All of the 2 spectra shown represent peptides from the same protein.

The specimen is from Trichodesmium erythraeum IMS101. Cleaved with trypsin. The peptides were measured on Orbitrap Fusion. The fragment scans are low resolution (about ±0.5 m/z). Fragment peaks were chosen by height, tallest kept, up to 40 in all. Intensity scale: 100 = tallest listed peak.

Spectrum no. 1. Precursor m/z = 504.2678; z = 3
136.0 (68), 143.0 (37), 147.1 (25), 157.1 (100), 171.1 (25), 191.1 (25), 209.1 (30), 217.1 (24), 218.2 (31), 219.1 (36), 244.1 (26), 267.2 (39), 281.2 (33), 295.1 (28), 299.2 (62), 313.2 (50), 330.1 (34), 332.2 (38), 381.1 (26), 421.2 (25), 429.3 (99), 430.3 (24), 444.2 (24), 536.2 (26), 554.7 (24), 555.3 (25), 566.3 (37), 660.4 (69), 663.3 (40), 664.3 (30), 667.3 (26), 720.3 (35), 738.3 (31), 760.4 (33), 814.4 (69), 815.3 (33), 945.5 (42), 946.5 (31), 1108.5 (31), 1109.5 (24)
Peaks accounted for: Imm-Y (136.0) | y1+ (147.1) | a2+ (157.1) | y3+ or b3+ (332.2) | y4+ (429.3) | y4+ isotope (430.3) | y9++ (555.3) | y5+ or b5+ (566.3) | y6+ (667.3) | y12++ (720.3) | y7+ (814.4) | y7+ isotope (815.3) | y8+ or b8+ (945.5) | y9+ (1108.5) | y9+ isotope (1109.5)
First choice: ALFAYMFTHPGKK, probability 99%

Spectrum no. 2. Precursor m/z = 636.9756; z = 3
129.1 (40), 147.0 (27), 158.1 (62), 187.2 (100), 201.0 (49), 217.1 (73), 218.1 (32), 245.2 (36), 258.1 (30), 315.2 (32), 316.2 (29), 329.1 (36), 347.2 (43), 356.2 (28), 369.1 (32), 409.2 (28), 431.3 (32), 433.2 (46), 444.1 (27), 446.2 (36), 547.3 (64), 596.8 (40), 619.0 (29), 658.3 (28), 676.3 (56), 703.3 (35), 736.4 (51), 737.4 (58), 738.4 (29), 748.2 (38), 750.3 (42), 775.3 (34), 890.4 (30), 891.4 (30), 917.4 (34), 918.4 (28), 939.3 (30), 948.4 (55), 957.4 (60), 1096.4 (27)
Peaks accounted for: y1-H2O+ (129.1) | y1+ (147.0) | a2+ (187.2) | y2+ (218.1) | a3+ (258.1) | y3+ (347.2) | b4+ (433.2) | y4+ (446.2) | y5+ (547.3) | y6-H2O+ (658.3) | y6+ (676.3) | y7+ (775.3) | y8+ or b8+ (890.4)
First choice: TIAM(+15.99)IQESEDVETVEAK, probability 99%

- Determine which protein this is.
  1,4-alpha-glucan branching enzyme GlgB (glgB, Q114I1).

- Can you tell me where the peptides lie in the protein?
  ALFAYMFTHPGKK (578-590), TIAMIQESEDVETVEAK (755-771).

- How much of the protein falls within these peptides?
  Sequence coverage: 30/776 residues, 4%.